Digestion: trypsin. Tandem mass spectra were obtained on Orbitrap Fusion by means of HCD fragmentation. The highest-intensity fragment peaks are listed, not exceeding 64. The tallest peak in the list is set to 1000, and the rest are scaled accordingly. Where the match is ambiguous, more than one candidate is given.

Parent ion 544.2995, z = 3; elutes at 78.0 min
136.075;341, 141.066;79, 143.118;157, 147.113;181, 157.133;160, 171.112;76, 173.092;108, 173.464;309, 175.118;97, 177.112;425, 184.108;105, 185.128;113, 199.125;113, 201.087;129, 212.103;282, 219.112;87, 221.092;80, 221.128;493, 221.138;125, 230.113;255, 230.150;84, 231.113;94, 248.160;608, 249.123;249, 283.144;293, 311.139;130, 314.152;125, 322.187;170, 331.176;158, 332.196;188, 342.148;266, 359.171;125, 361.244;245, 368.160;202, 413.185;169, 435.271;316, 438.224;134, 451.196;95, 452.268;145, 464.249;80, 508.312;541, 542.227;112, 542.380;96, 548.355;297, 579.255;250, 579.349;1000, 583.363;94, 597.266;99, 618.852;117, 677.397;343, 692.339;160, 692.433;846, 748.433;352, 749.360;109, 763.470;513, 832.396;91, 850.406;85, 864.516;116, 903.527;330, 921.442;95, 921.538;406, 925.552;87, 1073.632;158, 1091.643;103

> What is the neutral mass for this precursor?
1629.877 Da, which is the difference m/z − 1.00728 multiplied by 3.

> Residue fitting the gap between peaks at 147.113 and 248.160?
Here the gap is 101.047, a match for threonine (T) with its residue mass of 101.048.

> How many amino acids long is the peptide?
16 amino acid residues.

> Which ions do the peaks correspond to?
- y1+, 147.113
- y2+, 248.160
- y3+, 361.244
- y4+, 508.312
- y5+, 579.349
- y6+, 692.433
- y7+, 763.470
- y8+, 864.516
- y9+, 921.538
- y11+, 1091.643
- b3+, 230.113
- b6+, 597.266
- y2-H2O+, 230.150
- y9-H2O+, 903.527
- y9-H2O++, 452.268
- y11-H2O+, 1073.632
- y12-H2O++, 618.852
- b3-H2O+, 212.103
- b4-H2O+, 359.171
- b6-H2O+, 579.255
- b7-H2O+, 692.339
- b8-H2O+, 749.360
- b9-H2O+, 850.406
- b10-H2O+, 921.442
- int(GI-CO), 143.118
- int(AL-CO), 157.133
- int(GI), 171.112
- int(AT), 173.092
- int(AL), 185.128
- int(AF), 219.112
- int(YG), 221.092
- int(TF-CO), 221.128
- int(TF-H2O), 231.113
- int(TF), 249.123
- int(FY-CO), 283.144
- int(FY), 311.139
- int(LAF), 332.196
- int(FYG), 368.160
- imm Y, 136.075

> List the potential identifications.
1. GATFYGIGTALAFITK (firm, 99%)

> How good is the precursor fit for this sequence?
A theoretical m/z of 544.2995 puts the error at 0.0 ppm.

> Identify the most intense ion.
m/z 579.349, ion y5+, the last 5 residues (AFITK), charge 1+.

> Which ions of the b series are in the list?
b3 and b6.

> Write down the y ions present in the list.
y1, y2, y3, y4, y5, y6, y7, y8, y9 and y11.